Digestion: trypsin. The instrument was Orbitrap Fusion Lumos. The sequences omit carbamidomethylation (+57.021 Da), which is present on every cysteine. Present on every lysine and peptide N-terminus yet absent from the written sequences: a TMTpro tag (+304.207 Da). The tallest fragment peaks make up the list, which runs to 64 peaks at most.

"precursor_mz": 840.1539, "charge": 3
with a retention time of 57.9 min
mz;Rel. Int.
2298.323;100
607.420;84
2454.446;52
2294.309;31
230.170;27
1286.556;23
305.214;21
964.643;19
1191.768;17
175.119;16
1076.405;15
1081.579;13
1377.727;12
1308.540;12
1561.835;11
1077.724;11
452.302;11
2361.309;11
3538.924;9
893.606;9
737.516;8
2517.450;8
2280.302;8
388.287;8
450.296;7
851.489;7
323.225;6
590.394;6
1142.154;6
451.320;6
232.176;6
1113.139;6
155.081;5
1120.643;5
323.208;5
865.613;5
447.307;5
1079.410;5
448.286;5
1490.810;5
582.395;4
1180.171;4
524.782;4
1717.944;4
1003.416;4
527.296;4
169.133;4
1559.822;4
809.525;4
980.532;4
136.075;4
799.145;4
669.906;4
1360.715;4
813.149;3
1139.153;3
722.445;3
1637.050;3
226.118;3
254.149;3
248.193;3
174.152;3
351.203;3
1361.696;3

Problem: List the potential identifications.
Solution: KGVAINM[Oxidation]VTEEDKR
Match probability: 0.99

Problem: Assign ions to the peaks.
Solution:
mz,ion
607.420,y_2+
305.214,tag ion
964.643,b_4+
1191.768,b_6+
175.119,y_1+
1081.579,y_6+
1377.727,y_9-CH4SO+
1077.724,b_5+
893.606,b_3+
737.516,b_1+
851.489,y_4+
590.394,y_2-NH3+
865.613,a_3+
447.307,b_3++
1490.810,y_10-CH4SO+
1717.944,y_13-CH4SO+
980.532,y_5+
669.906,b_7++
722.445,y_3+

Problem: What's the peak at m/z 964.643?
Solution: The signal at m/z 964.643 is annotated b_4+: the first 4 residues (KGVA), charge 1+.